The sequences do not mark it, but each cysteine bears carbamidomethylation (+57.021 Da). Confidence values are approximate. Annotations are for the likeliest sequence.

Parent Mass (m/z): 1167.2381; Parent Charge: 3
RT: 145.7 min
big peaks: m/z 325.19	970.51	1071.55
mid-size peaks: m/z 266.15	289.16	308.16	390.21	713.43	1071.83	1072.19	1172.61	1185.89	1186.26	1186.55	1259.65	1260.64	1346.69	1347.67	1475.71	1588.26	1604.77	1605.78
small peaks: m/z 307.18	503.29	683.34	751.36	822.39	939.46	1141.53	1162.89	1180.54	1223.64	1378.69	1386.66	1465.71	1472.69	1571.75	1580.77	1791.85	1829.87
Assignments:
* 289.16 = y3
* 390.21 = y4
* 503.29 = y5
* 713.43 = y7
* 970.51 = y9
* 1071.55 = y10
* 1172.61 = y11
* 1259.65 = y12
* 1346.69 = y13
* 1475.71 = y14
* 1604.77 = y15
* 1588.26 = y30^2+
* 325.19 = b3
* 751.36 = b7
* 822.39 = b8
* 1378.69 = b13
* 1465.71 = b14
* 307.18 = b3-H2O
* 308.16 = b3-NH3
* 939.46 = b18-H2O^2+
* 1605.78 = y15 13C
Sequence: NPLPEAEAGKIEESPFSVEESSTTPCPLLTGGR - confident, 99%
Chemical formula: C150H239N39O55S
Monoisotopic mass: 3498.6824 Da
Intensity explained: 72%
Backbone bonds with an ion: 16 of 32
Source protein: Splicing factor, suppressor of white-apricot homolog (SFSWAP, Q12872)
Position in protein: 696-728
Residues whose order the peaks leave open: N1-L3, P4-E7, G9-E13, P15-V18, P25-C26, P27-L28, G31-R33

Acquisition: This sample is of Homo sapiens origin. Conditions of this sample: strain: LoVo. The protein sample was treated with trypsin for digestion. Peptides were fragmented with HCD.